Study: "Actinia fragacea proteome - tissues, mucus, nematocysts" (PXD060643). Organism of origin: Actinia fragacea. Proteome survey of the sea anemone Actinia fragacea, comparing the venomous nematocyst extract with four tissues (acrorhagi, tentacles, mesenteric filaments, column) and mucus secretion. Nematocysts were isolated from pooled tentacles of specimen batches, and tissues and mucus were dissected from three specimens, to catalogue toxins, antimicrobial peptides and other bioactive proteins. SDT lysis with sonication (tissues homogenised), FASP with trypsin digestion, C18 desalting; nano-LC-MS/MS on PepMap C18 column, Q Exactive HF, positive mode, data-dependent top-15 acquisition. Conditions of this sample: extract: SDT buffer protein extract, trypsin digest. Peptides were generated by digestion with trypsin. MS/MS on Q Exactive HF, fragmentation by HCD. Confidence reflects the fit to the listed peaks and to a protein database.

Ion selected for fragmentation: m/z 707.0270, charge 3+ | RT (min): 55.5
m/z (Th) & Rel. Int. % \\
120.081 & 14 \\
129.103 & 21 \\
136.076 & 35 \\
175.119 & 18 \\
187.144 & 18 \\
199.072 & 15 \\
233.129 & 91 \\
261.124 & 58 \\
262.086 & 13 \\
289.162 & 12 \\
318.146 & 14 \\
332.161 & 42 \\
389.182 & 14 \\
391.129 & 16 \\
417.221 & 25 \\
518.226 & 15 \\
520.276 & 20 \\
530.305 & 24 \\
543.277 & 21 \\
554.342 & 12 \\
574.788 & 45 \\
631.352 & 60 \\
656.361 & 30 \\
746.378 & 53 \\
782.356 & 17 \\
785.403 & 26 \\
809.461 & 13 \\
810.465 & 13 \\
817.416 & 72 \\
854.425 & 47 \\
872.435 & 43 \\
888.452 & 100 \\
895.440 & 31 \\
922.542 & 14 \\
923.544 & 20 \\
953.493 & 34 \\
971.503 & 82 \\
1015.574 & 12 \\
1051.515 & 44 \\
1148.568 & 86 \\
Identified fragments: 175.12: y1, 289.16: y2, 417.22: y3, 530.31: y4, 631.35: y5, 746.38: y6, 817.42: y7, 888.45: y8, 1051.52: y9, 1148.57: y10, 574.79: y10^2, 543.28: b5, 656.36: b6, 785.40: b7, 872.44: b8, 971.50: b9, 854.43: b8-H2O, 953.49: b9-H2O, 233.13: int. PY-CO, 261.12: int. PY, 332.16: int. PYA, 518.23: int. PYAAD, 136.08: imm. Y
Candidate peptides:
#1 KGEDLLESVPYAADTIQNR	confident, 99%
Modifications: none
Chemical formula: C91H147N25O33
Theoretical neutral mass: 2118.0593 Da
Precursor error: -0.1 ppm
Intensity explained: 79%
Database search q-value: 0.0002
Protein match: Spectrin beta chain (LOC116290061, A0A6P8HCV3)
Location: 738-756
Order not shown by the fragments: K1-L5